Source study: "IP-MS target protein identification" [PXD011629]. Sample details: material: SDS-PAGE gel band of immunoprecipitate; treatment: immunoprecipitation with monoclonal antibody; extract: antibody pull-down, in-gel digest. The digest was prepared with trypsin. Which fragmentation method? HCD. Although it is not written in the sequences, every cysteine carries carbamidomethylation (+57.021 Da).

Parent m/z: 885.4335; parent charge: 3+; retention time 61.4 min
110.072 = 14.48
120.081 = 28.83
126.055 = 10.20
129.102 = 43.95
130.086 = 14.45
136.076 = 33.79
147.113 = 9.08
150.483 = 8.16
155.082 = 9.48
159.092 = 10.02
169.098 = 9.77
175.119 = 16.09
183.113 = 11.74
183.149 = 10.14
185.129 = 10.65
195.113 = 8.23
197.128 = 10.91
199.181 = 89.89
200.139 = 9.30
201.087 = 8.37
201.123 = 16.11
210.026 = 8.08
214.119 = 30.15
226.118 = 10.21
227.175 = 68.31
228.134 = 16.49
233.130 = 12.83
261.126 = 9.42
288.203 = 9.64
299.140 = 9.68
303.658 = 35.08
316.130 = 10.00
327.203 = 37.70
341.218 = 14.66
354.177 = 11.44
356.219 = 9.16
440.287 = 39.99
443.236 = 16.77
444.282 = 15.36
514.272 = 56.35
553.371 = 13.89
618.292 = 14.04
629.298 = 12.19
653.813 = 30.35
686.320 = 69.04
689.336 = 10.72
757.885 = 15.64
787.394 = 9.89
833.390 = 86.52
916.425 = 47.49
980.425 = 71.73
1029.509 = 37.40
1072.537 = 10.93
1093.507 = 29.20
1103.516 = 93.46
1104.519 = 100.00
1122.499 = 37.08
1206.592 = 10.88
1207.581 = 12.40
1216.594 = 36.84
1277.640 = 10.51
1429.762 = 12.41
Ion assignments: y1 at 175.119; y5 at 443.236; y6 at 514.272; y7 at 629.298; y8 at 686.320; y9 at 833.390; y10 at 980.425; y11 at 1093.507; y12 at 1206.592; y13 at 1277.640; b2 at 227.175; b3 at 356.219; b11 at 1122.499; y10-CH4SO at 916.425; y11-CH4SO at 1029.509; y16-H2O^2+ at 757.885; a2 at 199.181; AAA internal at 214.119; AIAA internal at 327.203; immonium F at 120.081
ID: LIESTSTM(ox)DGAIAAALLM(ox)FGDAGGGPR, near certain, 99%
Mods: oxidation on M8 and oxidation on M18
Elemental formula: C112H184N30O40S2
Calculated monoisotopic mass: 2653.2728 Da
Matched intensity: 50%
Cleavages seen: 13 of 26
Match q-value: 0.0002
Protein match: SWI/SNF-related matrix-associated actin-dependent regulator of chromatin subfamily A containing DEAD/H box 1 (SMARCAD1, Q9H4L7)
Position in protein: 180-206
Protein's organism: Homo sapiens
Residues whose order the peaks leave open: S4-A11, I12-A14, G23-P26